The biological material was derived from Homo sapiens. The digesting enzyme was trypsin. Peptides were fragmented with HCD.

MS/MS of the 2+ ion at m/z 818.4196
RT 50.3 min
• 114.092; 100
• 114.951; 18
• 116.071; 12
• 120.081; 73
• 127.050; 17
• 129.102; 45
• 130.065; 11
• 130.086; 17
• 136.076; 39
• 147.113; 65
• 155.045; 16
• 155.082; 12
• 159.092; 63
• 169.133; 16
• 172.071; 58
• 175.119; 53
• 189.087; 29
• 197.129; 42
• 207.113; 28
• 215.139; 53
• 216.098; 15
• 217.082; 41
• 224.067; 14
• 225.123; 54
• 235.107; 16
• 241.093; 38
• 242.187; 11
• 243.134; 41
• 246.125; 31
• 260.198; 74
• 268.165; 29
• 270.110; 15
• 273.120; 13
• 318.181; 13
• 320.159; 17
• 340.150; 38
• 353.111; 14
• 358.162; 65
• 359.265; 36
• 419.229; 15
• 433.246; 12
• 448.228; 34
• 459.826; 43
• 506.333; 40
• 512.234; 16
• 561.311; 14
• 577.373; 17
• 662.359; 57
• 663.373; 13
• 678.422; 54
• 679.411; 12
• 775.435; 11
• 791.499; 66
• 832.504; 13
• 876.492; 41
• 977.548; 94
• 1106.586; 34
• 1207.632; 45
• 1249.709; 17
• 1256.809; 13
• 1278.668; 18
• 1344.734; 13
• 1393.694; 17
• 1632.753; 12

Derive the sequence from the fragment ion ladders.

Precursor (2+) at m/z 818.4196: neutral mass 1634.825 Da.

From a start of water plus a proton (19.018), the y ions read from the C-terminal end:
y1 175.119: +156.101 = R
y3 448.228: +273.109 = a gap that may be C(+57.02) + L/I, or S + W (this step gives no order)
y4 561.311: +113.083 = L/I
y5 662.359: +101.048 = T
y6 775.435: +113.076 = L/I
y7 876.492: +101.057 = T
y8 977.548: +101.056 = T
y9 1106.586: +129.038 = E
y10 1207.632: +101.046 = T
y11 1278.668: +71.036 = A
y12 1393.694: +115.026 = D
The gap from the last y ion to the whole peptide (MH+) is 242.14, which corresponds to a gap that may be E + L/I, or K + N (this step gives no order)

b ladder from the N-terminus, baseline proton = 1.007:
b2 243.134: +242.127 = a gap that may be E + L/I, or K + N (this step gives no order)
b3 358.162: +115.028 = D

Putting the steps together: <242.127>DATETTLTL<273.109>R. This is not a full sequence. L is written for L/I.

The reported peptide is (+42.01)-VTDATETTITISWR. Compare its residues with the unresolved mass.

- (+42.01)-VT: calculated 242.127, observed 242.127
- SW: calculated 273.111, observed 273.109
The peptide's calculated mass is 1634.815 Da.

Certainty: 90%
Annotated peaks:
m/z 114.092: a1
m/z 159.092: immonium W
m/z 175.119: y1
m/z 189.087: int. TD-CO
m/z 215.139: a2
m/z 217.082: int. TD
m/z 225.123: b2-H2O
m/z 243.134: b2
m/z 340.150: b3-H2O
m/z 358.162: b3
m/z 448.228: y3
m/z 512.234: b5-H2O
m/z 561.311: y4
m/z 662.359: y5
m/z 775.435: y6
m/z 876.492: y7
m/z 977.548: y8
m/z 1106.586: y9
m/z 1207.632: y10
m/z 1278.668: y11
m/z 1393.694: y12